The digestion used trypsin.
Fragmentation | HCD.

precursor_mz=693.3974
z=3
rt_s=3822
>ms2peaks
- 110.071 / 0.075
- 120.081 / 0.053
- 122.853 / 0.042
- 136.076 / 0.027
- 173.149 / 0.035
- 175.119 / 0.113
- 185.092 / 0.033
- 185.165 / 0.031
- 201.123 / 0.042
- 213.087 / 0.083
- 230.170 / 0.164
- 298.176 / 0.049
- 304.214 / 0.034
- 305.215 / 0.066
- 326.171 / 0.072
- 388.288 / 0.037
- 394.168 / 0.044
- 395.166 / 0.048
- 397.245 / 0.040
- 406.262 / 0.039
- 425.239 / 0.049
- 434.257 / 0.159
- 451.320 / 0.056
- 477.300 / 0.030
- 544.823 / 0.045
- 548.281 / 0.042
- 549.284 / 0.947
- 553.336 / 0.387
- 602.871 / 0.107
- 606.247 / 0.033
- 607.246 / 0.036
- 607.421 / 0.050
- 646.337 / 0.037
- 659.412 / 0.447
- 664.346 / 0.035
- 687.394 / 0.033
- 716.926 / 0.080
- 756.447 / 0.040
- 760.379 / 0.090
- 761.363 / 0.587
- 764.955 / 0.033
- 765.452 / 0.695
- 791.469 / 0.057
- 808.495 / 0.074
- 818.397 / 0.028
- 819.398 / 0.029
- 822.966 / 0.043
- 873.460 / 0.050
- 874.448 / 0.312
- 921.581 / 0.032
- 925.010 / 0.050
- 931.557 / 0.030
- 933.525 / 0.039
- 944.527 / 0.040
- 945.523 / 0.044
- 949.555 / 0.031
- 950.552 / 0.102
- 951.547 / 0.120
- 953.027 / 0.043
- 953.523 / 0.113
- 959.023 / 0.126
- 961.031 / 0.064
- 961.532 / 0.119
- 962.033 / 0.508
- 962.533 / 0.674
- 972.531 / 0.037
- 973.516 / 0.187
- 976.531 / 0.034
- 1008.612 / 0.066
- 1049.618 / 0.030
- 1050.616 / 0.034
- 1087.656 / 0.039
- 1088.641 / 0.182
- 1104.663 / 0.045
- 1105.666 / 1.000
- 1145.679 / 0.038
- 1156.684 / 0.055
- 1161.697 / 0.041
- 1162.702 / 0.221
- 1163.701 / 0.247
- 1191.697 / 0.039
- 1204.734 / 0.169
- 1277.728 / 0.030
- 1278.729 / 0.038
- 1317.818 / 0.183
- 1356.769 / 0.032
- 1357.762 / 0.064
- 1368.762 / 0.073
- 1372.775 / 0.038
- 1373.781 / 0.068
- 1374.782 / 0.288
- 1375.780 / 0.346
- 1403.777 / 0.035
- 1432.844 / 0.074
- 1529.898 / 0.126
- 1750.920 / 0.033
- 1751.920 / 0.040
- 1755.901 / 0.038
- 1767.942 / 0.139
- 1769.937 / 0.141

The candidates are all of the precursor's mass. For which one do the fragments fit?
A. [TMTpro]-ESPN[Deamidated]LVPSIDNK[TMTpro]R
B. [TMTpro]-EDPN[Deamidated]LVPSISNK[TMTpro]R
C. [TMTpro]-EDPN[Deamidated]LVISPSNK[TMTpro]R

B.

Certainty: 0.99
Annotation:
y1	175.119
int PS	185.092
int SI	201.123
int DP	213.087
int PSI	298.176
y2++	304.214
whole tag	305.215
int PN[Deamidated]L	326.171
int LVPS	397.245
a1	406.262
int PN[Deamidated]LV	425.239
b1	434.257
y7-NH3++	544.823
b2	549.284
y7++	553.336
y8++	602.871
y2	607.421
b3	646.337
y9++	659.412
parent-H2O+++	687.394
y10++	716.926
y11-H2O++	756.447
b4	761.363
y11++	765.452
y4-NH3	791.469
y4	808.495
y12++	822.966
b5	874.448
y5	921.581
int PSISNK[TMTpro]	931.557
a6	945.523
b6	973.516
y6	1008.612
y7-H2O	1087.656
y7-NH3	1088.641
y7	1105.666
y8	1204.734
y9	1317.818
y10	1432.844
y11	1529.898